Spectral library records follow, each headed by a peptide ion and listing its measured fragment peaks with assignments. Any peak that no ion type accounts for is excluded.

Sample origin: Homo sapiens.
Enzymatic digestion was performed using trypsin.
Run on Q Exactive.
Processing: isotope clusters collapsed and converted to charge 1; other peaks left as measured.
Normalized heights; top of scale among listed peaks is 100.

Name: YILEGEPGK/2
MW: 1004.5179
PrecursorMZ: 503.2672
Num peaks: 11
147.112 12 y1
204.134 7 y2
215.138 4 LE-CO internal
243.133 5 LE internal
249.158 97 a2
277.154 23 b2
283.176 3 y3-H2O
301.186 75 y3
487.250 17 y5
616.289 27 y6
729.375 100 y7
Confidence in the match: 99%

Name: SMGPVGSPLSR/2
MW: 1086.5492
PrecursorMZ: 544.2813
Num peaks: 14
155.081 11 GP internal
173.127 5 LS-CO internal
175.118 8 y1
191.084 24 a2
201.122 5 LS internal
219.079 5 b2
254.150 5 GPV internal
435.242 6 y9++
472.286 14 y4
559.317 13 y5
616.340 100 y6
715.413 23 y7
812.462 38 y8
869.483 54 y9
Confidence in the match: 99%

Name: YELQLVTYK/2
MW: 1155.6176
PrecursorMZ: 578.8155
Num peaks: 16
147.112 8 y1
185.164 18 LV-CO internal
213.160 4 LV internal
215.139 18 EL-CO internal
242.150 16 LQ internal
243.134 7 EL internal
265.118 78 a2
293.112 47 b2
310.174 7 y2
411.221 26 y3
510.292 9 y4
623.376 28 y5
734.402 6 y6-NH3
751.438 19 y6
864.514 100 y7
993.564 18 y8
Confidence in the match: 99%